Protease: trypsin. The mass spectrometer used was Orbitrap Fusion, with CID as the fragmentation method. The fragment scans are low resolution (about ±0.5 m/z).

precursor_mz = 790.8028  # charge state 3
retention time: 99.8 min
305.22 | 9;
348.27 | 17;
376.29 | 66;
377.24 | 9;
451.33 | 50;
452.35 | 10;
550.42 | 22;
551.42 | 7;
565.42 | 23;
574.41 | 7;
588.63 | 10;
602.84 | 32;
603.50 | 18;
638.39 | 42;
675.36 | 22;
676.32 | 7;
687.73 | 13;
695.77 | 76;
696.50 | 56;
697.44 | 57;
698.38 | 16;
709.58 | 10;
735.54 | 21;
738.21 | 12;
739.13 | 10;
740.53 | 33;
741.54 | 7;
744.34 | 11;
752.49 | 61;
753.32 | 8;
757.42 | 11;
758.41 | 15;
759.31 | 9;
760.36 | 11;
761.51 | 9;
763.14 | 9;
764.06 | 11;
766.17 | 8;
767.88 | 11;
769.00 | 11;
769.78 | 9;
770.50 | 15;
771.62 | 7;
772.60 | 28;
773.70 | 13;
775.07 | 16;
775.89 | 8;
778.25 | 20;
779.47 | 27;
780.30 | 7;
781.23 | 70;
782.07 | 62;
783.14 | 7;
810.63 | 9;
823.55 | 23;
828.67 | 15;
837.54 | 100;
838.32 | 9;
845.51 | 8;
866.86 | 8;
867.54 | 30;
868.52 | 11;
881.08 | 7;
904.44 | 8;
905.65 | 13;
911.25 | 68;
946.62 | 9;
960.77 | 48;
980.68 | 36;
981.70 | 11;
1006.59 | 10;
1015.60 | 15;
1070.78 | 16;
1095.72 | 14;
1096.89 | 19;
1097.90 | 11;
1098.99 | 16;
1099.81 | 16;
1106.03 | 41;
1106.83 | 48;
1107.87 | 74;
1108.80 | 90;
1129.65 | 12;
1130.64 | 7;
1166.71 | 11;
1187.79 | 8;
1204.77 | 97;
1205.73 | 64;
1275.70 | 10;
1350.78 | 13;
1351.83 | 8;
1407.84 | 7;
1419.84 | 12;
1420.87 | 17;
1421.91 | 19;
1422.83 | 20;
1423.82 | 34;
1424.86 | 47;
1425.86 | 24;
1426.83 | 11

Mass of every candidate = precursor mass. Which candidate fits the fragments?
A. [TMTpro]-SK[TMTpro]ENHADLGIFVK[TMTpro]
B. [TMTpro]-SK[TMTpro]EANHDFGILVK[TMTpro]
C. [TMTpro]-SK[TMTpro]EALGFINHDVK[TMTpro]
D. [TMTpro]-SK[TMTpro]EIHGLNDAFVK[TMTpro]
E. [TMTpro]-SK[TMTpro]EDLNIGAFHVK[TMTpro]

The answer is A.

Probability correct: 99%
Explained peaks: 837.54 -> b10^2+, 1204.77 -> b5, 695.77 -> b7^2+, 781.23 -> b9^2+, 911.25 -> b11^2+, 1205.73 -> b5 isotope, 752.49 -> b8^2+, 697.44 -> y3, 451.33 -> y1, 960.77 -> b12^2+, 638.39 -> b6^2+, 980.68 -> y6, 602.84 -> b5^2+, 867.54 -> y5, 550.42 -> y2, 698.38 -> y3 isotope, 828.67 -> b10-H2O^2+, 1095.72 -> y7, 868.52 -> y5 isotope, 1166.71 -> y8, 981.70 -> y6 isotope, 709.58 -> y10^2+, 452.35 -> y1 isotope, 1275.70 -> b6, 810.63 -> y4, 551.42 -> y2 isotope